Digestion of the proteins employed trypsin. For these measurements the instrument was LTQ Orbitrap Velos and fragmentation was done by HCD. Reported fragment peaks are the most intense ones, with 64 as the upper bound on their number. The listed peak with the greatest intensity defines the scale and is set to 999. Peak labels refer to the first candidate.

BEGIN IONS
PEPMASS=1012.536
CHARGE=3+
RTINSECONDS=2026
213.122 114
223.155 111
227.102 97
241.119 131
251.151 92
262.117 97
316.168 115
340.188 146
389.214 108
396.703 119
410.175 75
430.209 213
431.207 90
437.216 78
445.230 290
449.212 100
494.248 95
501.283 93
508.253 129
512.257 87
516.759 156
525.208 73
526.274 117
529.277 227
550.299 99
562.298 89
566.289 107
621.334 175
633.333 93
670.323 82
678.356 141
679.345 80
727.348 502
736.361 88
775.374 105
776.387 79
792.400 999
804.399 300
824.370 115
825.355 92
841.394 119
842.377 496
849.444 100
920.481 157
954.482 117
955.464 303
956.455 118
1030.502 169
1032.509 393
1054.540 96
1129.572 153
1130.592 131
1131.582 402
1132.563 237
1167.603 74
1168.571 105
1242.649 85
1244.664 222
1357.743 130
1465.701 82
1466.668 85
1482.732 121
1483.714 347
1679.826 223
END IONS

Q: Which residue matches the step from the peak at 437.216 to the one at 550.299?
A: Delta = 113.083; match: leucine or isoleucine (L/I) (residue mass 113.084).

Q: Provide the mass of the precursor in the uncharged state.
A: Computed: 3034.586 Da. Method: (m/z − 1.00728) × 3.

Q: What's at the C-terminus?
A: Lysine, written K.

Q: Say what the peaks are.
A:
  389.214 y4
  526.274 y5
  670.323 y7
  727.348 y8
  841.394 y9
  954.482 y10
  1167.603 y12
  1482.732 y15
  251.151 b2
  437.216 b4
  550.299 b5
  621.334 b6
  678.356 b7
  792.400 b8
  396.703 b8 2+
  445.230 b9 2+
  1032.509 b10
  516.759 b10 2+
  1131.582 b11
  566.289 b11 2+
  1244.664 b12
  1357.743 b13
  824.370 y9-NH3
  1465.701 y15-NH3
  775.374 b8-NH3
  508.253 b10-NH3 2+
  223.155 a2
  213.122 internal PE(+14.02)-CO
  241.119 internal PE(+14.02)
  262.117 internal FN
  316.168 internal PAF
  340.188 internal PE(+14.02)V
  430.209 internal PAFN
  529.277 internal PAFNV

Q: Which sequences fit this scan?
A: {"HIADLAGNPE(+14.02)VILPVPAFNVINGGSHAGNK": "90%"}

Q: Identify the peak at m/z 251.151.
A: The identity of the m/z 251.151 peak is b2: the first 2 residues (HI), charge 1+.

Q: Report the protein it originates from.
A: Alpha-enolase (Eno1, P17182), residues 133 to 162 (shared; other genes: 1).

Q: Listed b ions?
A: b2, b4, b5, b6, b7, b8, b9, b10, b11, b12 and b13.